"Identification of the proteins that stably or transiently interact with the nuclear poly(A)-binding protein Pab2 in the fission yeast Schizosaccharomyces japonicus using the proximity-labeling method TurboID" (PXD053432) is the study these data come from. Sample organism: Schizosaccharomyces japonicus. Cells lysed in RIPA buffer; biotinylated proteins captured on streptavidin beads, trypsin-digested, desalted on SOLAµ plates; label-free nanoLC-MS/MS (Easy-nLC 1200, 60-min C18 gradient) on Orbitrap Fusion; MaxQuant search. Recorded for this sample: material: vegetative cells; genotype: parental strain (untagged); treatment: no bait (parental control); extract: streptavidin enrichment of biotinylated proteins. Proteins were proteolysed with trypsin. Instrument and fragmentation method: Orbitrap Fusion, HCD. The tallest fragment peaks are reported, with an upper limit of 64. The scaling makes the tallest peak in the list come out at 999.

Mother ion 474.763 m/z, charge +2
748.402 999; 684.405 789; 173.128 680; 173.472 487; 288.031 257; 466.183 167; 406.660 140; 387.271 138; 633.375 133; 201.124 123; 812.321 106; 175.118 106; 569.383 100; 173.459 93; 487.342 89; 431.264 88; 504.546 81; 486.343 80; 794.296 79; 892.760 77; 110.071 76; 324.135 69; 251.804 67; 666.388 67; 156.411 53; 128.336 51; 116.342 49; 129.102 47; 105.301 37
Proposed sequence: TVDM(+15.99)VIVR (secure, 99%)
Modified residues: oxidation on M4
Formula: C40H73N11O13S
Share of listed intensity explained: 57%
Bond coverage: 5 of 7
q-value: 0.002
Observed mass: 947.511 Da
Order not shown by the fragments: T1-V2, I6-V7
Identified fragments: {"a2": 173.128, "y1": 175.118, "b2": 201.124, "y3": 387.271, "y4": 486.343, "y5": 633.375, "y6-CH4SO": 684.405, "y6": 748.402}